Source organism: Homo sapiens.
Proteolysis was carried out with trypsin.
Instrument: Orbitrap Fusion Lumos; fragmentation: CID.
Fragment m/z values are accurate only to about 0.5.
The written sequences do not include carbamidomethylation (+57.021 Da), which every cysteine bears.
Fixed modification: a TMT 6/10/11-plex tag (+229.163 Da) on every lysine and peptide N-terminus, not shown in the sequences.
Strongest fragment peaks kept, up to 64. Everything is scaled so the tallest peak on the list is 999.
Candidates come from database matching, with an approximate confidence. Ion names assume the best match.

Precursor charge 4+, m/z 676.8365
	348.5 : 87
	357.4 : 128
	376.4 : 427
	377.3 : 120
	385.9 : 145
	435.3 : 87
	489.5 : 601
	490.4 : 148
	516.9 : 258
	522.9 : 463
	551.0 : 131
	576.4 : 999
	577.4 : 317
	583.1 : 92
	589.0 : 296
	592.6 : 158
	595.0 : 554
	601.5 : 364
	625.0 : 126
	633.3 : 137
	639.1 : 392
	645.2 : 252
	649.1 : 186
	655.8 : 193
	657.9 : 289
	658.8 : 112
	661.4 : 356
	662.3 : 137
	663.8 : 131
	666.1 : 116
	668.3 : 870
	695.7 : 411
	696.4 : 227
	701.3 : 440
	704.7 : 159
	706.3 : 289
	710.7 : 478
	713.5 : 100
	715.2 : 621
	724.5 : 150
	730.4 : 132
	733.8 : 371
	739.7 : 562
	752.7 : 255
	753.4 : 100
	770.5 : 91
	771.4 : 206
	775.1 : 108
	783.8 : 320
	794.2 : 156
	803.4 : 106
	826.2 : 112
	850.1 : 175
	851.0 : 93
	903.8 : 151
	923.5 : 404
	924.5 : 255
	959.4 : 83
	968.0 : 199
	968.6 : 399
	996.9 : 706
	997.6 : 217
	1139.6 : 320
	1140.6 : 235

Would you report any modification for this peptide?
No.

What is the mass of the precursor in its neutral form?
The expression (m/z − 1.00728) × 4 evaluates to 2703.317 Da.

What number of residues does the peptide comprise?
21 residues.

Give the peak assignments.
  376.4 y1 +K
  489.5 y2 +L
  576.4 y3 +S
  713.5 y4 +H
  357.4 y4++
  770.5 y5 +G
  385.9 y5++
  551.0 y8++ +SNE
  601.5 y9++ +T
  657.9 y10++ +L
  715.2 y11++ +N
  783.8 y12++ +H
  522.9 y12+++
  595.0 y14+++ +SE
  661.4 b5
  923.5 b7 +FD
  1139.6 b9 +SE
  639.1 b10++ +H
  695.7 b11++ +N
  752.7 b12++ +L
  903.8 b15++ +TSN
  968.0 b16++ +E
  996.9 b17++ +G
  710.7 b18+++ +H
  739.7 b19+++ +S
  633.3 y15+++ or a5
  377.3 y1 iso1
  490.4 y2 iso1
  577.4 y3 iso1
  662.3 b5 iso1
  924.5 b7 iso1
  1140.6 b9 iso1

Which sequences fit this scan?
AGSSEFDSEHNLTSNEGHSLK
Chance of being right: 0.99

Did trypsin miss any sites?
Missed cleavages: none.

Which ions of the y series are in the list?
y1, y2, y3, y4, y5, y8, y9, y10, y11, y12 and y14.